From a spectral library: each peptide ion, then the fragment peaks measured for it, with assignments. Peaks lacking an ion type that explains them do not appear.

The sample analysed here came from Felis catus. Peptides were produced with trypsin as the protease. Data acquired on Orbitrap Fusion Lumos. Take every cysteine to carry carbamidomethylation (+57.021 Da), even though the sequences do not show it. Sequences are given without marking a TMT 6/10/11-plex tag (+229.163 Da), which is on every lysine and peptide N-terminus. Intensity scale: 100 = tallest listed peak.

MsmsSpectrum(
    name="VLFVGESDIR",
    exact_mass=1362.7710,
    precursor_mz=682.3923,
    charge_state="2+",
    mzs=np.array([112.087,120.081,175.119,230.170,288.203,301.244,329.239,442.323,589.391,676.326,688.460,745.483,922.463,1035.548,1058.576,1076.582]),
    intensities=np.array([6,10,32,45,100,12,29,15,23,8,17,10,11,17,8,61]),
    annotation=["imm. R-NH3","imm. F","y1+","intact tag","y2+","a1+","b1+","b2+","b3+","y6+","b4+","b5+","y8+","y9+","b8-H2O+","b8+"]
)
Confidence in the match: confident

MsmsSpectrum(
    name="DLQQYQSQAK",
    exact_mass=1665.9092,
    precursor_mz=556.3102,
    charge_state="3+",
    mzs=np.array([101.071,136.075,216.097,230.170,292.129,345.197,376.275,386.730,430.286,447.313,458.281,558.345,575.371,586.339,644.395,645.375,662.403,686.402,697.375,714.398,773.434,849.466,860.426,877.460,1005.520]),
    intensities=np.array([18,54,7,34,6,16,46,5,61,57,36,24,22,73,5,6,63,21,5,100,14,9,11,25,9]),
    annotation=["imm. Q","imm. Y","internal QS","intact tag","internal QY","b1+","y1+","y5-H2O++","a2+","y2+","b2+","a3+","y3+","b3+","y4-H2O+","y4-NH3+","y4+","a4+","b4-NH3+","b4+","y5-NH3+","a5+","b5-NH3+","b5+","b6+"]
)
Confidence in the match: confident